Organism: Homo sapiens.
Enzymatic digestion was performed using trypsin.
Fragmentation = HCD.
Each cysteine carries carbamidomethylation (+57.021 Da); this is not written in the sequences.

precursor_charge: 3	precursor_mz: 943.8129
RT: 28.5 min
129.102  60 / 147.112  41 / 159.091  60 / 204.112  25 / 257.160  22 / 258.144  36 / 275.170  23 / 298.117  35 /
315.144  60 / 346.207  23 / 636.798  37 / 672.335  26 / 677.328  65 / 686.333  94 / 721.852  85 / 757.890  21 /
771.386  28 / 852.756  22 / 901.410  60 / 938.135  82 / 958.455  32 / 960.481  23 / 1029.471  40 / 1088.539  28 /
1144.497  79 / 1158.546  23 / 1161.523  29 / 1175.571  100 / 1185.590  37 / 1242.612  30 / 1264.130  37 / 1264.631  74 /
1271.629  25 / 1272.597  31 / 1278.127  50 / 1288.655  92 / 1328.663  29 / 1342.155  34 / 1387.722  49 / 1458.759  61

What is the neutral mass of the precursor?
2828.417 Da, from (m/z − 1.00728) × 3.

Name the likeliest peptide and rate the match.
WQVSREDQDKVAVLSQNRTENAQK [99%]

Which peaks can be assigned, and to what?
- y10, 1175.571
- b11++, 686.333
- y11, 1288.655
- b12++, 721.852
- precursor-NH3+++, 938.135
- b9, 1144.497
- b11-H2O++, 677.328
- y13, 1458.759
- imm(W), 159.091
- y1-H2O, 129.102
- b7, 901.410
- b2, 315.144
- b22++, 1278.127
- y12, 1387.722
- y1, 147.112
- b8, 1029.471
- b10++, 636.798
- b20++, 1185.590
- y2-NH3, 258.144
- b2-NH3, 298.117
- b23++, 1342.155
- b10, 1272.597
- b21++, 1242.612
- b13++, 771.386
- y9, 1088.539
- y6-H2O, 672.335
- y11-NH3, 1271.629
- y10-NH3, 1158.546
- y8, 960.481
- y3, 346.207
- y2, 275.170
- y2-H2O, 257.160

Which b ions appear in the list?
b2, b7, b8, b9, b10, b11, b12, b13, b20, b21, b22 and b23.

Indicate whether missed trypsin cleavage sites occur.
The number of missed sites is 3: after R5, K10 and R18.